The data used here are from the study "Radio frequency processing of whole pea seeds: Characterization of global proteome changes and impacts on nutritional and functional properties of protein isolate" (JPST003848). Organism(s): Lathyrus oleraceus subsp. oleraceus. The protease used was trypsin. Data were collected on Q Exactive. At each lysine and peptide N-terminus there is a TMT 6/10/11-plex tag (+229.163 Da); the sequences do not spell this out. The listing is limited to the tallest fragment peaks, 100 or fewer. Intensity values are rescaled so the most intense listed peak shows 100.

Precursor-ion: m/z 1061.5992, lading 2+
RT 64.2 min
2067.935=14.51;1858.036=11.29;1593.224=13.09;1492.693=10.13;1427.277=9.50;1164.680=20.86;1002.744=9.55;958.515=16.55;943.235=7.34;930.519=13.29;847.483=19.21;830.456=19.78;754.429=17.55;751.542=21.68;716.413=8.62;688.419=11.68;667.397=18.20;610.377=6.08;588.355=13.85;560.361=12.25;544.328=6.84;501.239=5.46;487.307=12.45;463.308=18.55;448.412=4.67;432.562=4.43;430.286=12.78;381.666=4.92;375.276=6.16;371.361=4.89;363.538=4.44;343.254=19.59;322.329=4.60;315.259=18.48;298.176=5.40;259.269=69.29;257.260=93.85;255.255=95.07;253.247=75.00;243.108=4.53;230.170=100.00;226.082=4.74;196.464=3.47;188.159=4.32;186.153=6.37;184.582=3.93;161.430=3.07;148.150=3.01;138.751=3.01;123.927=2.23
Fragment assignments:
  463.308 y2 +SK
  610.377 y3 +F
  667.397 y4 +G
  754.429 y5 +S
  1164.680 y9
  343.254 b1 +L
  430.286 b2 +S
  487.307 b3 +G
  588.355 b4 +T
  716.413 b5 +Q
  830.456 b6 +N
  958.515 b7 +Q
  315.259 a1
  560.361 a4
  688.419 a5
  930.519 a7
  298.176 internal PSL
  230.170 whole tag
Proposed peptides:
* LSGTQNQPSLLSGFSK, 99%
Calculated monoisotopic mass: 2121.1836 Da
Error: +0.1 ppm
Neutral mass: 2121.184 Da
Specificity: one end was not made by the enzyme
Order not fixed by the main ion series: P8-L11, S15-K16